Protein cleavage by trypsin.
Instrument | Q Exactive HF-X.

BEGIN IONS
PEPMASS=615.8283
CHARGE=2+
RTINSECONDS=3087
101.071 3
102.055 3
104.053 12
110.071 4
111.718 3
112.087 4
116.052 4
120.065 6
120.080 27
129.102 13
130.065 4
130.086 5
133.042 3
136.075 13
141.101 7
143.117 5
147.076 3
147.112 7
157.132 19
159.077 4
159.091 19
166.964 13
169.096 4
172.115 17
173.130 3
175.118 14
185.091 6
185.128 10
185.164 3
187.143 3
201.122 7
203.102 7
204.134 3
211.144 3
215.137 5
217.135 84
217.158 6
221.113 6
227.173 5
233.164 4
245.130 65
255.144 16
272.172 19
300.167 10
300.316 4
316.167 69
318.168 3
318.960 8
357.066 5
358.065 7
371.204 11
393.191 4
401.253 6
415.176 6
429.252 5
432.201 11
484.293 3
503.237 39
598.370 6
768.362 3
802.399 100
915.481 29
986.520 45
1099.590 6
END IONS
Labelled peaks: 104.053 -> Imm-M, 112.087 -> Imm-R-NH3, 133.042 -> Imm-C(cam), 157.132 -> internal LA-CO, 159.091 -> Imm-W, 175.118 -> y1, 185.128 -> internal LA, 217.135 -> a2, 245.130 -> b2, 255.144 -> y2-NH3, 272.172 -> y2, 300.167 -> internal IW, 316.167 -> b3, 371.204 -> internal AIW, 393.191 -> y6-NH3^2, 401.253 -> a4, 415.176 -> y3-NH3, 429.252 -> b4, 432.201 -> y3, 484.293 -> internal LAIW, 503.237 -> y4, 802.399 -> y6, 915.481 -> y7, 986.520 -> y8
Candidates, best first: {"MLAIWLAC[+57.0215]PR": "99%"}
Precursor mass error: +0.6 ppm
Matched intensity: 71%
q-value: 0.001
Order not fixed by the main ion series: M1-L2, W5-L6